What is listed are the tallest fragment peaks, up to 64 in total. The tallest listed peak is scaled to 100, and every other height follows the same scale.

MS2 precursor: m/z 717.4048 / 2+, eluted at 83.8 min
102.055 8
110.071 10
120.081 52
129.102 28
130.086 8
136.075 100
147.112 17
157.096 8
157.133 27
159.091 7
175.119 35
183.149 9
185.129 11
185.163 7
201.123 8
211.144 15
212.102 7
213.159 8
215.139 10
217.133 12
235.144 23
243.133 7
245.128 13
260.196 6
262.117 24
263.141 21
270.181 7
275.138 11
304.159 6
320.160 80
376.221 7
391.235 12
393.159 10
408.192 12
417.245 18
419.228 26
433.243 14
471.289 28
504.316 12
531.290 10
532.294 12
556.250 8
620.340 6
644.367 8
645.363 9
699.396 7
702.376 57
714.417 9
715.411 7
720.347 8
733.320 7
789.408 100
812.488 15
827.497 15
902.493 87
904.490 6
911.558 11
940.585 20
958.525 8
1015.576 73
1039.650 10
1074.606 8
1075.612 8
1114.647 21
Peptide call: GVYVLLSGLDLER
Match confidence: 99%
Molecular formula: C65H108N16O20 | Precursor mass error: +1.7 ppm | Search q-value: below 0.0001 | Observed mass: 1432.795 Da | Residues whose order the peaks leave open: G1-V2, G8-D10
Identified fragments: {"789.408": "y7+", "136.075": "imm(Y)", "902.493": "y8+", "320.160": "b3+", "1015.576": "y9+", "702.376": "y6+", "175.119": "y1+", "129.102": "a2+", "419.228": "b4+", "235.144": "int VY-CO", "263.141": "int VY", "1114.647": "y10+", "417.245": "y3+", "391.235": "a4+", "215.139": "int LE-CO", "714.417": "b7-H2O+", "213.159": "int VL", "102.055": "imm(E)", "201.123": "int LS", "157.096": "b2+", "185.163": "int VL-CO", "376.221": "int YVL", "243.133": "int LE", "304.159": "y2+"}

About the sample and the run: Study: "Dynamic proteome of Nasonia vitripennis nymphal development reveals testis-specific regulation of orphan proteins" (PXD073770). The sample was obtained from Nasonia vitripennis. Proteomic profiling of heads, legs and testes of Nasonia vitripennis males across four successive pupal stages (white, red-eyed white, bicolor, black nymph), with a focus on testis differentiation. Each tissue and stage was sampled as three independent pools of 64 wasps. The enzyme used for digestion was trypsin. Analysis was carried out on Q Exactive HF.